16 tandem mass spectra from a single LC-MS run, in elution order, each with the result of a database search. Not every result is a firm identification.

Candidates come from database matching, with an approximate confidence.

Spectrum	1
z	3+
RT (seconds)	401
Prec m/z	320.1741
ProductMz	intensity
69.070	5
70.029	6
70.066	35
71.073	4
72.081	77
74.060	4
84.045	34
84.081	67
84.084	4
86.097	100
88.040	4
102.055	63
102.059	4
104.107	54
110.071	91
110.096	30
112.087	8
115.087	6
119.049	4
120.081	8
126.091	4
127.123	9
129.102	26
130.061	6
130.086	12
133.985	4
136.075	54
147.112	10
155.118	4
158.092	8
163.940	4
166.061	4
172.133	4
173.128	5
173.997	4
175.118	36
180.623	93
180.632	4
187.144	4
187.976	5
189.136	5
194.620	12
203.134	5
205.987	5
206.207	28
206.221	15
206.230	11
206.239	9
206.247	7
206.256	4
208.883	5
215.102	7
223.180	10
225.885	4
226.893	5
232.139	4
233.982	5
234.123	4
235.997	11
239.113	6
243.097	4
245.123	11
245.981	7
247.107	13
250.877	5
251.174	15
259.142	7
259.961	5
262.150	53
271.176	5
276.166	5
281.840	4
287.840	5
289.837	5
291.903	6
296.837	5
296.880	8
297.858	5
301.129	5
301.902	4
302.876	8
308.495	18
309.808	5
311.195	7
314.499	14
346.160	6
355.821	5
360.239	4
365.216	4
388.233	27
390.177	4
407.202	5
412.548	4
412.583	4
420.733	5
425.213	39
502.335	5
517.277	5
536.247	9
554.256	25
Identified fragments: 175.118: y1, 262.150: y2, 425.213: y3, 554.256: y4, 346.160: y5^2, 155.118: b1, 203.134: b3^2, 158.092: y1-NH3, 245.123: y2-NH3, 407.202: y3-H2O, 536.247: y4-H2O, 251.174: b2-NH3, 126.091: b2-NH3^2, 388.233: b3-NH3, 194.620: b3-NH3^2, 517.277: b4-NH3, 259.142: b4-NH3^2, 127.123: a1, 314.499: p-NH3^3, 84.045: Imm-E-H2O, 84.081: Imm-K-NH3, 86.097: Imm-L/I, 102.055: Imm-E, 110.071: Imm-H, 112.087: Imm-R-NH3, 136.075: Imm-Y
Candidate: [Delta:H(2)C(2)]-KLHEYSR (45%)

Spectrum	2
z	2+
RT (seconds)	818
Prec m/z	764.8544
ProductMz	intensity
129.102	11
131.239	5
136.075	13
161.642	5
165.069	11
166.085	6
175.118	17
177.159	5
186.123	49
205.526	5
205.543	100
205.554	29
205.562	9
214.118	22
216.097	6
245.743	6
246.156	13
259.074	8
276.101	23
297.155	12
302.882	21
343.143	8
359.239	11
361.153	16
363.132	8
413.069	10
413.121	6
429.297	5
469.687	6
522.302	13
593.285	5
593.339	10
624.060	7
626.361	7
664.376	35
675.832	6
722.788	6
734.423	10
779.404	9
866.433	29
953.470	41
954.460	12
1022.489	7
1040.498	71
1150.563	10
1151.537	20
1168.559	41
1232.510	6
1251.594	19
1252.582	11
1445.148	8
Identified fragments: 175.118: y1, 246.156: y2, 359.239: y3, 522.302: y4, 593.339: y5, 664.376: y6, 779.404: y7, 866.433: y8, 953.470: y9, 1040.498: y10, 1168.559: y11, 214.118: b2, 361.153: b3, 1022.489: y10-H2O, 1151.537: y11-NH3, 1251.594: y12-CH4SO, 297.155: b3-CH4SO, 343.143: b3-H2O, 186.123: a2, 216.097: int. QS, 276.101: int. M[Oxidation]Q, 363.132: int. M[Oxidation]QS, 136.075: Imm-Y
Candidate: NVM[Oxidation]QSSSDAAYLAR (99%)
Formula: C62H101N19O24S | Calculated monoisotopic mass: 1527.6988 Da | Error: -2.9 ppm | Cleavages seen: 12 of 13

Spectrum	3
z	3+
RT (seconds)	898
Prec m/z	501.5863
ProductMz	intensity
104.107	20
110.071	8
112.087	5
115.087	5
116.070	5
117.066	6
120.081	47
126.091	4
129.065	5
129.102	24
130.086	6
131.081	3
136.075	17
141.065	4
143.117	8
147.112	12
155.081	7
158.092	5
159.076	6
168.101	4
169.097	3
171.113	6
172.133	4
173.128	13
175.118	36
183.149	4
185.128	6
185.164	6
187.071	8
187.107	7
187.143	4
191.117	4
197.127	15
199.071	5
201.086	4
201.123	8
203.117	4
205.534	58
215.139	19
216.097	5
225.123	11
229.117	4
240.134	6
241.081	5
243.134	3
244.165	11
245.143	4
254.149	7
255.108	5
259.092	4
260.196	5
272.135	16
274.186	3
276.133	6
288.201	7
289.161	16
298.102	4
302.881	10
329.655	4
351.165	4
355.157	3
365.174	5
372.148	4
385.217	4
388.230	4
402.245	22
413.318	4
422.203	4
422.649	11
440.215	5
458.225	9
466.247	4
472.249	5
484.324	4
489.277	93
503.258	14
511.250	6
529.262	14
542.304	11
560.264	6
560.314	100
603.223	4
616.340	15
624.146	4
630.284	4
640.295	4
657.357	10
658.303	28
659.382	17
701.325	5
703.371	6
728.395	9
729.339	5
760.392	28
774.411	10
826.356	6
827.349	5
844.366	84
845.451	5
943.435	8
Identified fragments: 175.118: y1, 289.161: y2, 402.245: y3, 489.277: y4, 245.143: y4^2, 560.314: y5, 659.382: y6, 774.411: y7, 845.451: y8, 171.113: b1, 458.225: b4, 529.262: b5, 658.303: b6, 329.655: b6^2, 729.339: b7, 365.174: b7^2, 844.366: b8, 943.435: b9, 158.092: y1-NH3, 272.135: y2-NH3, 385.217: y3-NH3, 472.249: y4-NH3, 542.304: y5-H2O, 225.123: b2-NH3, 440.215: b4-H2O, 511.250: b5-H2O, 640.295: b6-H2O, 826.356: b8-H2O, 143.117: a1, 131.081: int. AS-CO, 141.065: int. AS-H2O, 159.076: int. AS, 173.128: int. SL-CO, 187.071: int. DA, 201.086: int. AE, 201.123: int. SL, 112.087: Imm-R-NH3
Candidate: [Acetyl]-KATDAEADVASLNR (85%)
Formula: C61H103N19O25 | Calculated monoisotopic mass: 1501.7373 Da | Error: -0.1 ppm | Cleavages seen: 11 of 13

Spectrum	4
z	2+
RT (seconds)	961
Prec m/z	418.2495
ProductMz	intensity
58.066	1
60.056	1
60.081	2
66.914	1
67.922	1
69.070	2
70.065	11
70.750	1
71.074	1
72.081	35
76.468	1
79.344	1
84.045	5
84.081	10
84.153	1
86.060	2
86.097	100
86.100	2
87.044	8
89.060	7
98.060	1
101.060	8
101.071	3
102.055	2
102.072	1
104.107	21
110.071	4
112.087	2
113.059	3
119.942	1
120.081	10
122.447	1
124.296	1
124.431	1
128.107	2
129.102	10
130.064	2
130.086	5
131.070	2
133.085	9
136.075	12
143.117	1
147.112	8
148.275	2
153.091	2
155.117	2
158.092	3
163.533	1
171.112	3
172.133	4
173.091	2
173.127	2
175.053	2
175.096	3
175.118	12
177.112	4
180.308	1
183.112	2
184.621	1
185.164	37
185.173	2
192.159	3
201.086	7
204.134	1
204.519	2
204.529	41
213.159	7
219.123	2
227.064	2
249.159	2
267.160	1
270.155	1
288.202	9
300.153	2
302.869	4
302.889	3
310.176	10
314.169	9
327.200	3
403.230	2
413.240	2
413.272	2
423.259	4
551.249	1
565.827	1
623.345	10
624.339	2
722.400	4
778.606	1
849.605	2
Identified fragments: 147.112: y1, 310.176: y2, 423.259: y3, 623.345: y5, 722.400: y6, 213.159: b2, 413.240: b4, 129.102: y1-H2O, 130.086: y1-NH3, 185.164: a2, 143.117: int. VA-CO, 171.112: int. VA, 173.091: int. AQ[Deamidated]-CO, 201.086: int. AQ[Deamidated], 300.153: int. VAQ[Deamidated], 314.169: int. AQ[Deamidated]L, 72.081: Imm-V, 84.081: Imm-K-NH3, 86.097: Imm-L/I, 136.075: Imm-Y
Candidate: LVAQ[Deamidated]LYK (50%)

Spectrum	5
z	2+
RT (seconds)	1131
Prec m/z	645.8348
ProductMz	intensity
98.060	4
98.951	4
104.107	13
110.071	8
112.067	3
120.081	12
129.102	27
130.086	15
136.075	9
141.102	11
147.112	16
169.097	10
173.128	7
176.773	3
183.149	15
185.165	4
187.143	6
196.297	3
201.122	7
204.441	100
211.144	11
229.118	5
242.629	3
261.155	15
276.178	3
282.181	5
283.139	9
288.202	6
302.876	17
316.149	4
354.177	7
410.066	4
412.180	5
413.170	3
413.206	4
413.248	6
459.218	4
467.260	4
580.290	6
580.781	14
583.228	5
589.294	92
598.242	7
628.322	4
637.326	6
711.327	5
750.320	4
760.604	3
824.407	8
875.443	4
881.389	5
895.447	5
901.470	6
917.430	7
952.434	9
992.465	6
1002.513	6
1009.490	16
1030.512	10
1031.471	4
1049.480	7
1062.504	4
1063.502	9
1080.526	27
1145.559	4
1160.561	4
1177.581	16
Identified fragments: 147.112: y1, 261.155: y2, 412.180: y3, 598.242: y5, 711.327: y6, 824.407: y7, 895.447: y8, 1009.490: y9, 1080.526: y10, 1177.581: y11, 589.294: y11^2, 211.144: b2, 282.181: b3, 467.260: b5, 1030.512: b10, 129.102: y1-H2O, 130.086: y1-NH3, 992.465: y9-NH3, 1063.502: y10-NH3, 1160.561: y11-NH3, 580.290: y11-H2O^2, 580.781: y11-NH3^2, 183.149: a2, 637.326: p-NH3^2, 141.102: int. PA-CO, 169.097: int. PA, 283.139: int. PAN, 354.177: int. PANA
Candidate: LPANALLGEENK with a sodium ion in place of a proton (+21.982 Da) (unlocalised) (90%)

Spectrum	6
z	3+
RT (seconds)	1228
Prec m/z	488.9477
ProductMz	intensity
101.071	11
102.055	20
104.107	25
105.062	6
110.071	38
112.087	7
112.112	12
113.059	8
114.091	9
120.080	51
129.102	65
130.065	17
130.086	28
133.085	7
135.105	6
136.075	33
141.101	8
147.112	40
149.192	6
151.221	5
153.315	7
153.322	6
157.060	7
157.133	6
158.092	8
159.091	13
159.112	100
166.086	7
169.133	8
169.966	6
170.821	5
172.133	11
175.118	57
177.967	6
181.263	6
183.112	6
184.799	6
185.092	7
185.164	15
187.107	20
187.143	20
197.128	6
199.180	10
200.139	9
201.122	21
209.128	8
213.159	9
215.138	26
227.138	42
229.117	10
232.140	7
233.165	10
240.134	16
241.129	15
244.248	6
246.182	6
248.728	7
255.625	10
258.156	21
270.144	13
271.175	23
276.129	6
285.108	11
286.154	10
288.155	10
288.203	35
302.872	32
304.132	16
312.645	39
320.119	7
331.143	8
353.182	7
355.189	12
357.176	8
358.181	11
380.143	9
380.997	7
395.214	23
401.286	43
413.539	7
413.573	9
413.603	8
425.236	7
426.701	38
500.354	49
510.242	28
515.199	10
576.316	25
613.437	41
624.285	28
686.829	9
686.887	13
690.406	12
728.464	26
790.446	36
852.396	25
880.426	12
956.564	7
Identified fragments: 175.118: y1, 288.203: y2, 401.286: y3, 500.354: y4, 613.437: y5, 728.464: y6, 258.156: b2, 395.214: b3, 510.242: b4, 255.625: b4^2, 624.285: b5, 312.645: b5^2, 852.396: b7, 426.701: b7^2, 158.092: y1-NH3, 271.175: y2-NH3, 241.129: b2-NH3, 304.132: b5-NH3^2, 110.071: Imm-H, 112.087: Imm-R-NH3
Candidate: TRHN[Deamidated]NLDLVIIR (95%)
Formula: C63H109N21O19 | Calculated monoisotopic mass: 1463.8209 Da | Error: +0.3 ppm | Cleavages seen: 10 of 11

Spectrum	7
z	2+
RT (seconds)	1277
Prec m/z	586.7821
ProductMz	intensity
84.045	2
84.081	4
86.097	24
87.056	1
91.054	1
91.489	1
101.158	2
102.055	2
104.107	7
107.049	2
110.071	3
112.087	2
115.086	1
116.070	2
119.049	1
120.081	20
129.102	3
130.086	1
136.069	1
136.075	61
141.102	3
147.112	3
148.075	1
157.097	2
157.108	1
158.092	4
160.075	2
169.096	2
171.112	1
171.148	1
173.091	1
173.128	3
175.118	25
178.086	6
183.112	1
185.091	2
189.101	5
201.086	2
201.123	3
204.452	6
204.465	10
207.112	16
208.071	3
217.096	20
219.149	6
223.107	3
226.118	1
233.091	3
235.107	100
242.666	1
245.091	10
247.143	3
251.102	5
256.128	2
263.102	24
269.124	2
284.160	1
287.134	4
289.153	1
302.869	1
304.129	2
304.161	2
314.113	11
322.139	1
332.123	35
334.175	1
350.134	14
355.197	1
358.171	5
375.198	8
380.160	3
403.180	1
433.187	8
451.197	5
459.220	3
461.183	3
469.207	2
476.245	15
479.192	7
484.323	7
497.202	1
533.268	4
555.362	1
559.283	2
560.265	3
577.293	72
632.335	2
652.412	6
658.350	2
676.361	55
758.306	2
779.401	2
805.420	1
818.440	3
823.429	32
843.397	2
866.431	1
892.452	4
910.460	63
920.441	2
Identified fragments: 175.118: y1, 304.161: y2, 375.198: y3, 476.245: y4, 577.293: y5, 289.153: y5^2, 676.361: y6, 823.429: y7, 910.460: y8, 263.102: b2, 350.134: b3, 497.202: b4, 157.108: y1-H2O, 158.092: y1-NH3, 287.134: y2-NH3, 358.171: y3-NH3, 459.220: y4-NH3, 559.283: y5-H2O, 560.265: y5-NH3, 658.350: y6-H2O, 805.420: y7-H2O, 892.452: y8-H2O, 245.091: b2-H2O, 332.123: b3-H2O, 479.192: b4-H2O, 235.107: a2, 322.139: a3, 469.207: a4, 173.091: int. TA, 173.128: int. VT-CO, 183.112: int. VT-H2O, 201.086: int. AE, 201.123: int. VT, 219.149: int. FV-CO, 223.107: int. YS-CO, 233.091: int. YS-H2O, 247.143: int. FV, 251.102: int. YS, 334.175: int. SFV, 403.180: int. TTAE, 84.045: Imm-E-H2O, 102.055: Imm-E, 112.087: Imm-R-NH3, 120.081: Imm-F, 136.075: Imm-Y
Candidate: [Acetyl]-GYSFVTTAER (85%)
Formula: C52H77N13O18 | Calculated monoisotopic mass: 1171.5510 Da | Error: -1.1 ppm | Cleavages seen: 8 of 9

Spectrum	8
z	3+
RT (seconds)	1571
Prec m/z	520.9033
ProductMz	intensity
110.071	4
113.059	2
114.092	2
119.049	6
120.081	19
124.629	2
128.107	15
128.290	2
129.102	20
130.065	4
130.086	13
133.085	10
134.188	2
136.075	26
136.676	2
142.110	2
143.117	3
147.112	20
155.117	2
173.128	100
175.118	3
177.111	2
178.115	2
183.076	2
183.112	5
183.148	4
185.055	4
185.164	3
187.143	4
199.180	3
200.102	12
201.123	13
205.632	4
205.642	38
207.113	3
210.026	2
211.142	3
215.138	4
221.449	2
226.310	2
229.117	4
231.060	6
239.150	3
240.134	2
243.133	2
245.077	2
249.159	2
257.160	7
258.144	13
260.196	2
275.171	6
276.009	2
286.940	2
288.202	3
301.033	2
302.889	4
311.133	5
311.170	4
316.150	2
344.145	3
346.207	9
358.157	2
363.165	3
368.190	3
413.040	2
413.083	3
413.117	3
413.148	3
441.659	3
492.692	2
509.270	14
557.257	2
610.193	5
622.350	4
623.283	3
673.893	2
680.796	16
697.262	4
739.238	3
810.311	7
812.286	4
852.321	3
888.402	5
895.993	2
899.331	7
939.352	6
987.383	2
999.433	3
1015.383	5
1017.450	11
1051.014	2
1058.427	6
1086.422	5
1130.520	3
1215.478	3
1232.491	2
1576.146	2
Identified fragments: 147.112: y1, 275.171: y2, 346.207: y3, 509.270: y4, 622.350: y5, 888.402: y7, 1017.450: y8, 623.283: y10^2, 680.796: y11^2, 201.123: b2, 316.150: b3, 810.311: b7, 939.352: b8, 129.102: y1-H2O, 130.086: y1-NH3, 257.160: y2-H2O, 258.144: y2-NH3, 999.433: y8-H2O, 557.257: y9-NH3^2, 183.112: b2-H2O, 173.128: a2, 200.102: int. AQ, 215.138: int. LE-CO, 229.117: int. ID, 231.060: int. DD, 243.133: int. LE, 344.145: int. IDD, 358.157: int. DLE, 363.165: int. YAQ, 136.075: Imm-Y
Candidate: SIDDLEDELYAQK plus a sodium ion in place of a proton (+21.982 Da), site not determined (90%)

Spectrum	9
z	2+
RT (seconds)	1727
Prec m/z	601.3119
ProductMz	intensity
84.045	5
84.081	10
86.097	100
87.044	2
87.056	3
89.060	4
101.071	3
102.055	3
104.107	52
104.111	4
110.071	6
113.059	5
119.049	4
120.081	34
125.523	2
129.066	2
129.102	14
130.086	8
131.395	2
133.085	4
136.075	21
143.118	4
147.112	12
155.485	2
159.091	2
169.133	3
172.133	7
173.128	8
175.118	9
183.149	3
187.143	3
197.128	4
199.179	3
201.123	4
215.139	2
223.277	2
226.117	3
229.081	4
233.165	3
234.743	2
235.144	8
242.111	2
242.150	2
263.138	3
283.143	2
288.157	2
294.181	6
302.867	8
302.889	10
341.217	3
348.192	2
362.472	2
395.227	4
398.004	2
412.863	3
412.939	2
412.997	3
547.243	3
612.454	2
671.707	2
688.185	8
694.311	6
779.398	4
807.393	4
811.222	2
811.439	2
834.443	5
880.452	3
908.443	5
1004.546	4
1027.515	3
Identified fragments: 147.112: y1, 294.181: y2, 395.227: y3, 547.243: b4, 694.311: b5, 807.393: b6, 908.443: b7, 129.102: y1-H2O, 130.086: y1-NH3, 779.398: a6, 880.452: a7, 84.081: Imm-K-NH3, 86.097: Imm-L/I, 120.081: Imm-F
Candidate: [Delta:H(2)C(2)]-RGFC[Carbamidomethyl]FITFK (55%)

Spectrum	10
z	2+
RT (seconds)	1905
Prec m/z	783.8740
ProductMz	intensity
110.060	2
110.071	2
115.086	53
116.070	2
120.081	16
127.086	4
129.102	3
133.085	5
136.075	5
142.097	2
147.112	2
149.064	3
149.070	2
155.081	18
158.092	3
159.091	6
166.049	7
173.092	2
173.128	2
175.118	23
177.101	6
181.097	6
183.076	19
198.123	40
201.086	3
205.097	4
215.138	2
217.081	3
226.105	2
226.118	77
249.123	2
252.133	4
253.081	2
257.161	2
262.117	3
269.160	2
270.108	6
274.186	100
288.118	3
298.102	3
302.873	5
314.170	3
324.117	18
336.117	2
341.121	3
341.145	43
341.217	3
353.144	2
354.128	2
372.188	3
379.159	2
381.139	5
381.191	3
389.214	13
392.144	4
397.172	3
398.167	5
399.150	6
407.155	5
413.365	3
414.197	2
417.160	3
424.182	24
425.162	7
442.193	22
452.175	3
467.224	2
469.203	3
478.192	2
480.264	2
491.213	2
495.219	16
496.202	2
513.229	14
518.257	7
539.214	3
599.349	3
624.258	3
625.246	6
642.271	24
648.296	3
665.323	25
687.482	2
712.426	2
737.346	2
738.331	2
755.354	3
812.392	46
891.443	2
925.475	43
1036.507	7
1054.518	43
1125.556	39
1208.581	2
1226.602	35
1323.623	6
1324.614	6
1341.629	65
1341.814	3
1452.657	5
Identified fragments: 175.118: y1, 274.186: y2, 389.214: y3, 518.257: y4, 665.323: y5, 812.392: y6, 925.475: y7, 1054.518: y8, 1125.556: y9, 1226.602: y10, 1341.629: y11, 226.118: b2, 341.145: b3, 442.193: b4, 513.229: b5, 642.271: b6, 755.354: b7, 158.092: y1-NH3, 257.161: y2-NH3, 372.188: y3-NH3, 648.296: y5-NH3, 1036.507: y8-H2O, 1208.581: y10-H2O, 1323.623: y11-H2O, 1324.614: y11-NH3, 1452.657: y12-NH3, 324.117: b3-NH3, 424.182: b4-H2O, 425.162: b4-NH3, 495.219: b5-H2O, 496.202: b5-NH3, 624.258: b6-H2O, 625.246: b6-NH3, 737.346: b7-H2O, 738.331: b7-NH3, 198.123: a2, 414.197: a4, 155.081: int. TA-H2O, 173.092: int. TA, 183.076: int. AE-H2O, 201.086: int. AE, 217.081: int. DT, 270.108: int. DTA-H2O, 288.118: int. DTA, 314.170: int. AEL, 392.144: int. FED, 417.160: int. DTAE, 491.213: int. FEDV, 539.214: int. FFED, 120.081: Imm-F
Candidate: [Delta:H(2)C(2)]-AQDTAELFFEDVR (65%)

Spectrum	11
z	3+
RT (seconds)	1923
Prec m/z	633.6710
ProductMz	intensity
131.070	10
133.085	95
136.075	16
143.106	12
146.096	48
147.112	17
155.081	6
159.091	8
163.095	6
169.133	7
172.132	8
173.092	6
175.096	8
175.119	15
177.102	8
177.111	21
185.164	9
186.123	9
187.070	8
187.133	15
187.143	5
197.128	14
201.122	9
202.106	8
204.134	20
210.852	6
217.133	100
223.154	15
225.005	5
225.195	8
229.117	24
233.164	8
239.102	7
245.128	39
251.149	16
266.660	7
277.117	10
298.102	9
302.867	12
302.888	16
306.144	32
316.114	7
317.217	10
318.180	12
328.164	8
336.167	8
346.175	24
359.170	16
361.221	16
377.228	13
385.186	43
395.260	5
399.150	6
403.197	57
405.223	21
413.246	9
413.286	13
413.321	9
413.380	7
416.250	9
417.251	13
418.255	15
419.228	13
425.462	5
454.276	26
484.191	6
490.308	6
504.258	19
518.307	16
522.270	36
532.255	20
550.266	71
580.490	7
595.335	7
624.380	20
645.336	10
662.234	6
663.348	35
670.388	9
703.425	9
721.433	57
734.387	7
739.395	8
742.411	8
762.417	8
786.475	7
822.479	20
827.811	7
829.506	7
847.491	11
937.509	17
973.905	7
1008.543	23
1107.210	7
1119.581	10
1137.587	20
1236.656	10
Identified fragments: 147.112: y1, 204.134: y2, 317.217: y3, 454.276: y4, 624.380: y6, 721.433: y7, 361.221: y7^2, 822.479: y8, 937.509: y9, 1008.543: y10, 1137.587: y11, 1236.656: y12, 245.128: b2, 346.175: b3, 403.197: b4, 550.266: b5, 663.348: b6, 762.417: b7, 186.123: y2-H2O, 1119.581: y11-H2O, 328.164: b3-H2O, 385.186: b4-H2O, 532.255: b5-H2O, 645.336: b6-H2O, 217.133: a2, 318.180: a3, 522.270: a5, 155.081: int. PG, 187.070: int. AD, 201.122: int. VE-CO, 223.154: int. IH-CO, 229.117: int. VE, 251.149: int. IH, 298.102: int. EAD-H2O, 306.144: int. FTG, 316.114: int. EAD, 405.223: int. PGIH, 417.251: int. GFIV, 419.228: int. TGFI, 518.307: int. PGIHI
Candidate: [Delta:H(2)C(2)]-AFTGFIVEADTPGIHIGK (90%)
Calculated monoisotopic mass: 1897.9938 Da | Error: -1.4 ppm | Cleavages seen: 15 of 17

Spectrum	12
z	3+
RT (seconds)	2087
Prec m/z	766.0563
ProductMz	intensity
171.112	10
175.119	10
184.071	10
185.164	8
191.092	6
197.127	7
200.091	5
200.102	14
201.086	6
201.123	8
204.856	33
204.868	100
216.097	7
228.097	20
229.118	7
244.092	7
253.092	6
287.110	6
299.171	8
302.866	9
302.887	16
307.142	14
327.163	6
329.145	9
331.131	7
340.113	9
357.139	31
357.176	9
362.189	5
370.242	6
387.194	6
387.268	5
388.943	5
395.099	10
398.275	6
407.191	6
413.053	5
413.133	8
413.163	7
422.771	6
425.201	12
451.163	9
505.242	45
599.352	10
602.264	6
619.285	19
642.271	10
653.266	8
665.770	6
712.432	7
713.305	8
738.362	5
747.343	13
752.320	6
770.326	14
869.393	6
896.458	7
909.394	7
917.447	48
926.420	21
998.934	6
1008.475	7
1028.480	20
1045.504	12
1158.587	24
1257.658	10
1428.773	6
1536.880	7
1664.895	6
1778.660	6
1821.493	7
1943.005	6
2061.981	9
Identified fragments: 307.142: y2, 505.242: y4, 619.285: y5, 747.343: y6, 917.447: y8, 1045.504: y9, 1158.587: y10, 1257.658: y11, 713.305: b7, 770.326: b8, 869.393: b9, 926.420: b10, 602.264: y5-NH3, 1028.480: y9-NH3, 752.320: b8-H2O, 909.394: b10-NH3, 299.171: int. LQG, 329.145: int. DGGV, 357.176: int. NEL
Candidate: [Delta:H(2)C(2)]-TNELGDGGVGLVLQGLQNPTC[Carbamidomethyl]K (35%)

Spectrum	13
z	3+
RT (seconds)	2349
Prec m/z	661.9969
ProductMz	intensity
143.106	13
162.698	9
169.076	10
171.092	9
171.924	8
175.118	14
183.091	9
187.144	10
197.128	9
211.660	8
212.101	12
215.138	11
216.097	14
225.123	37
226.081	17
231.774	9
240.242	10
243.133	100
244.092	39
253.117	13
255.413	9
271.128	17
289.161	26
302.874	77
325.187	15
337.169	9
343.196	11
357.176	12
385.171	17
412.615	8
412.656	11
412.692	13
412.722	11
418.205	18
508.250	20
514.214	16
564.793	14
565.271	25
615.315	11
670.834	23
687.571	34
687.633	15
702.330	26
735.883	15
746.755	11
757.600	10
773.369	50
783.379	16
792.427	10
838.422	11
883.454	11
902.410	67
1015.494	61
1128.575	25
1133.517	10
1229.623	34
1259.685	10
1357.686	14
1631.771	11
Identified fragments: 175.118: y1, 289.161: y2, 418.205: y3, 565.271: y4, 702.330: y5, 773.369: y6, 902.410: y7, 1015.494: y8, 508.250: y8^2, 1128.575: y9, 564.793: y9^2, 1229.623: y10, 615.315: y10^2, 1357.686: y11, 735.883: y12^2, 271.128: b2, 385.171: b3, 514.214: b4, 670.834: y11-NH3^2, 253.117: b2-H2O, 243.133: a2, 357.176: a3, 187.144: int. TL-CO, 197.128: int. TL-H2O, 215.138: int. TL, 216.097: int. NE-CO, 226.081: int. NE-H2O, 244.092: int. NE, 325.187: int. LQT-H2O, 343.196: int. LQT
Candidate: [Acetyl]-DLNELQTLIEAHFENR (85%)
Formula: C86H134N24O30 | Calculated monoisotopic mass: 1982.9698 Da | Error: -0.5 ppm | Cleavages seen: 14 of 15

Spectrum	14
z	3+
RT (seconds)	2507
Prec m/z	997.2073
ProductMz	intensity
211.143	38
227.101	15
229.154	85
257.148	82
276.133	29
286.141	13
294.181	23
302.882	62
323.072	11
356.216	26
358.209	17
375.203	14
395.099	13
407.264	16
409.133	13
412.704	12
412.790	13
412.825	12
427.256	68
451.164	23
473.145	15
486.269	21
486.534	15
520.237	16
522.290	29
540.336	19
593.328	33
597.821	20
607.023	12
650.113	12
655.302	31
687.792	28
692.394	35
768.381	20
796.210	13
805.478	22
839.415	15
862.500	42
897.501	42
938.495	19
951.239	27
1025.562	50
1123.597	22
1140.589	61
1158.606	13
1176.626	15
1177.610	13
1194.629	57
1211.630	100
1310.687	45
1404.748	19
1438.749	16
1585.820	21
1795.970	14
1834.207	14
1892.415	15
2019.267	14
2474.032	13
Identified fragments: 294.181: y2, 407.264: y3, 522.290: y4, 593.328: y5, 692.394: y6, 805.478: y7, 862.500: y8, 1025.562: y9, 1140.589: y10, 1211.630: y11, 1310.687: y12, 1438.749: y13, 1585.820: y14, 1795.970: y16, 257.148: b2, 356.216: b3, 427.256: b4, 540.336: b5, 897.501: b8, 1123.597: b10, 1194.629: b11, 597.821: b11^2, 1176.626: b11-H2O, 1177.610: b11-NH3, 229.154: a2, 211.143: int. PI, 227.101: int. PE, 276.133: int. FQ, 286.141: int. VAD, 358.209: int. PIF, 375.203: int. FQV, 486.269: int. PIFQ
Candidate: [Acetyl]-TIVAINKDPEAPIFQVADYGIVADLFK (85%)
Formula: C140H217N31O41 | Calculated monoisotopic mass: 2988.5848 Da | Error: +5.1 ppm | Cleavages seen: 20 of 26

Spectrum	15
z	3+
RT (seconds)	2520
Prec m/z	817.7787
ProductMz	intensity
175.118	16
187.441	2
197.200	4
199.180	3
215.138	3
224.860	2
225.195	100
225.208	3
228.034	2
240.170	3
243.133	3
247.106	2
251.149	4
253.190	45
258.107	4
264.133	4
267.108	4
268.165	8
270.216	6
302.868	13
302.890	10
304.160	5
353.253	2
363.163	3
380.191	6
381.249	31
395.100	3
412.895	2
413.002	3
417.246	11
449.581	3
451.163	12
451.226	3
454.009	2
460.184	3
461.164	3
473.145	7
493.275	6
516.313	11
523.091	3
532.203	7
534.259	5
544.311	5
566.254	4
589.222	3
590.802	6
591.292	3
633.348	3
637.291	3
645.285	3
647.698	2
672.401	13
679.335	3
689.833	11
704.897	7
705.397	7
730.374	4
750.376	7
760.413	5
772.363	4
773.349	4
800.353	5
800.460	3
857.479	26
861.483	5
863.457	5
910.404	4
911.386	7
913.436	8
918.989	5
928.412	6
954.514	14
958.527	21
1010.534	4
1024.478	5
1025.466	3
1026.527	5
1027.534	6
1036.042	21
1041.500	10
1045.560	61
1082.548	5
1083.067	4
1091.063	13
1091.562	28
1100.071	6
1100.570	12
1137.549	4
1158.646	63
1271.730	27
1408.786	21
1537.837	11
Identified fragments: 175.118: y1, 304.160: y2, 417.246: y3, 516.313: y4, 672.401: y6, 800.460: y7, 857.479: y8, 958.527: y9, 1045.560: y10, 1158.646: y11, 1271.730: y12, 1408.786: y13, 704.897: y13^2, 1537.837: y14, 861.483: y16^2, 954.514: y18^2, 1036.042: y19^2, 1100.071: y20^2, 253.190: b2, 381.249: b3, 544.311: b4, 730.374: b6, 590.802: b10^2, 760.413: y14-H2O^2, 1091.063: y20-H2O^2, 1091.562: y20-NH3^2, 225.195: a2, 353.253: a3, 215.138: int. LE-CO, 243.133: int. LE, 251.149: int. HL, 258.107: int. ADA, 267.108: int. EH, 363.163: int. QYA, 380.191: int. LEH, 451.226: int. ALEH, 493.275: int. LEHL, 705.397: y13^2+i, 1100.570: y20^2+i
Candidate: [Delta:H(2)C(2)]-LLQYADALEHLLSTGQGVVLER (80%)

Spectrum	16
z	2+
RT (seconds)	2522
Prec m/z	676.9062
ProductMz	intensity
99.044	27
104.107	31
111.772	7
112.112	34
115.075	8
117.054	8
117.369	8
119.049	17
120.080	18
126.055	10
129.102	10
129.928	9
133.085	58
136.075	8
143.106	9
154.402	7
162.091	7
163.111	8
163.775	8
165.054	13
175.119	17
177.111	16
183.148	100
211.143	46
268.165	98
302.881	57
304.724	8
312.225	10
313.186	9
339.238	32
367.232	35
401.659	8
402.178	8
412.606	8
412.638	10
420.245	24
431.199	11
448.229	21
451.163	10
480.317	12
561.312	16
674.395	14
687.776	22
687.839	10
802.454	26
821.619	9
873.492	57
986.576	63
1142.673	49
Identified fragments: 175.119: y1, 448.229: y3, 561.312: y4, 674.395: y5, 802.454: y6, 873.492: y7, 986.576: y8, 1142.673: y10, 211.143: b2, 268.165: b3, 367.232: b4, 480.317: b5, 431.199: y3-NH3, 183.148: a2, 339.238: a4, 313.186: int. LAQ
Candidate: [Delta:H(2)C(2)]-ALGVLAQLIWSR (85%)
Calculated monoisotopic mass: 1351.7976 Da | Error: +0.2 ppm | Cleavages seen: 9 of 11

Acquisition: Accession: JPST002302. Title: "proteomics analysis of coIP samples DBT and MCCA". Material from Mus musculus was analysed. Recorded for this sample: treatment: anti-MCCA antibody pull-down. Proteins were subjected to digestion with trypsin. Fragmentation was carried out by HCD, with Q Exactive as the instrument.